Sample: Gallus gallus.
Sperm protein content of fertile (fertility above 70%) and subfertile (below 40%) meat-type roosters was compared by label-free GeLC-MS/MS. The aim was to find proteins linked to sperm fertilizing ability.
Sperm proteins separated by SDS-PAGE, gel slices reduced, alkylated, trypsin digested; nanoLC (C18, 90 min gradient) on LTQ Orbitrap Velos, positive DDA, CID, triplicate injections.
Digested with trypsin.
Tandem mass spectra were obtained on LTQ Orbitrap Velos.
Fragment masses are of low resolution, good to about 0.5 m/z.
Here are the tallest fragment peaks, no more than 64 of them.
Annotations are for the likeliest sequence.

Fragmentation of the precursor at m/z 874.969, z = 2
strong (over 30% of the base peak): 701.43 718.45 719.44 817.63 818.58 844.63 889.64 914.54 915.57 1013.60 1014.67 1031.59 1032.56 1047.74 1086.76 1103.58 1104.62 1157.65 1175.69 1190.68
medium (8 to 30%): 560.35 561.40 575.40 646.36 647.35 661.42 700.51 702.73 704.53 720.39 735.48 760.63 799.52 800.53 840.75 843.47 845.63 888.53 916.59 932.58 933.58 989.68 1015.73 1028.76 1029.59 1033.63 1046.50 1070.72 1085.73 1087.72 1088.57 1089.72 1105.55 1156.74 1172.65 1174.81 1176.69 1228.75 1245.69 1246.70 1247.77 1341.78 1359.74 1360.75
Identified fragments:
- y5, 560.35
- y6 +T, 661.42
- y7 +G, 718.45
- y8 +V, 817.63
- y9 +A, 888.53
- y10 +T, 989.68
- y11 +G, 1046.50
- y12 +G, 1103.58
- y13 +A, 1174.81
- y14 +A, 1245.69
- b5, 575.40
- b6 +A, 646.36
- b10, 932.58
- b11 +V, 1031.59
- b14 +GTG, 1246.70
- b15 +L, 1359.74
- y8-H2O, 799.52
- y11-NH3, 1029.59
- b9-H2O, 843.47
- b10-H2O, 914.54
- b11-H2O, 1013.60
- b13-NH3, 1172.65
- b14-H2O or y14-NH3, 1228.75
- b15-H2O or y15-NH3, 1341.78
- y5 iso1, 561.40
First choice: VYQLAAGGTAVGTGLNTR (0.99)
Modifications: none
Bonds covered: 12 of 17
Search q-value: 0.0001
Organism: Gallus gallus
Residues whose order the peaks leave open: V1-L4, N16-R18